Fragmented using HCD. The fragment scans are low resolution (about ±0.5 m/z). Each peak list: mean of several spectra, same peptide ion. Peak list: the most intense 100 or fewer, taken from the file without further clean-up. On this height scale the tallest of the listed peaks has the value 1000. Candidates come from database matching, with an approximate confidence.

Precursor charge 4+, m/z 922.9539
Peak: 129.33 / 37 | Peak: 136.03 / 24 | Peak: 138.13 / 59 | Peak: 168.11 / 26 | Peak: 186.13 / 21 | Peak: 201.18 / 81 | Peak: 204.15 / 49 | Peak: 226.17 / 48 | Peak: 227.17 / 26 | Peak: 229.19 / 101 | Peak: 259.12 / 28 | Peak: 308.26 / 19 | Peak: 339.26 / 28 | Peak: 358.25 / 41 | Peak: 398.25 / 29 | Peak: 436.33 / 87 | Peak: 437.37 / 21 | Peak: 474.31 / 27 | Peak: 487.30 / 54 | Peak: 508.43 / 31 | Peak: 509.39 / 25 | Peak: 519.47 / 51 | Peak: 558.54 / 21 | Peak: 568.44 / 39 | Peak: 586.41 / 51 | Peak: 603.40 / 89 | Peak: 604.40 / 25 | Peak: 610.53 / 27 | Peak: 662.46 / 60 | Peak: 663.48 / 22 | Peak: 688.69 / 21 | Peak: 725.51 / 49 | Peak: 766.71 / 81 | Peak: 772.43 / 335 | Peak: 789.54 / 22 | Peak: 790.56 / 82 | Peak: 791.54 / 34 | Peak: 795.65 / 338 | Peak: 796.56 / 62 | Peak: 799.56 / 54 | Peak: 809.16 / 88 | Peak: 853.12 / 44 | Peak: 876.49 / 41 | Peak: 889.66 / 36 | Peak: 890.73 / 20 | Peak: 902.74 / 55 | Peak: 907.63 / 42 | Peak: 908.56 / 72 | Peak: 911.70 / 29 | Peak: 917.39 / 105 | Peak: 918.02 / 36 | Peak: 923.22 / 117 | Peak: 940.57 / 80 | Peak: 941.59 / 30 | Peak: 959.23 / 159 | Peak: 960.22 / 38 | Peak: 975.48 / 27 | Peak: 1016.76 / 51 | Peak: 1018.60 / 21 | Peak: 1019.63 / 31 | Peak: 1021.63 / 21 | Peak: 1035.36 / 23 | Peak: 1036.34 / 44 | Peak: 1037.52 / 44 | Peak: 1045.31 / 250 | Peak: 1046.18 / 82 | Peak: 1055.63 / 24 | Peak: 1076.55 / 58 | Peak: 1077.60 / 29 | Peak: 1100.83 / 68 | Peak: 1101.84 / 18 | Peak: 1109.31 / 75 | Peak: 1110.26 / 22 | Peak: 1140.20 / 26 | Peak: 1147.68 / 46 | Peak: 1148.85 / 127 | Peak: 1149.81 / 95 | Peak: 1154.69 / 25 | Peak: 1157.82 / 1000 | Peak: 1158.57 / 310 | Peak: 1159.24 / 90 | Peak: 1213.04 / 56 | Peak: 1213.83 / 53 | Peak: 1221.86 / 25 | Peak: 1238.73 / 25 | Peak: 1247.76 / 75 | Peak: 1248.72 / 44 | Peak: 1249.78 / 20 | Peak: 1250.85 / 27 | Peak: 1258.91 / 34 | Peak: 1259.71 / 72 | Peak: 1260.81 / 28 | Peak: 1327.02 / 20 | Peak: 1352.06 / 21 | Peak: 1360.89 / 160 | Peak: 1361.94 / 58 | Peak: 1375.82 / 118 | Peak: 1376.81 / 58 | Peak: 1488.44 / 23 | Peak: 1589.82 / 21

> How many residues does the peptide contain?
33 amino acid residues.

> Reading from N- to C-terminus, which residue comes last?
Residue: arginine (R).

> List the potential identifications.
VEEEVKPEPPLQPQGDLVDLREDTVSADEQGNR
How sure: 0.99

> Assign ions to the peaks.
474.31	y4
603.40	y5
789.54	y7
876.49	y8
975.48	y9
1076.55	y10
1589.82	y14
795.65	y14++
902.74	y16++
959.23	y17++
1016.76	y18++
1045.31	y19++
1157.82	y21++
1221.86	y22++
917.39	y25+++
1488.44	y27++
229.19	b2
358.25	b3
487.30	b4
586.41	b5
940.57	b8
1037.52	b9
1247.76	b11
1375.82	b12
790.56	b21+++
1019.63	b9-H2O
201.18	a2
772.43	y21+++ or y7-NH3
809.16	y22-H2O+++ or y22-NH3+++
604.40	y5 iso1
941.59	b8 iso1
1077.60	y10 iso1
1248.72	b11 iso1
1376.81	b12 iso1

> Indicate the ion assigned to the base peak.
m/z 1157.82 is due to y21++, that is, the last 21 residues (PQGDLVDLREDTVSADEQGNR), charge 2+.

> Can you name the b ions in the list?
b2, b3, b4, b5, b8, b9, b11, b12 and b21.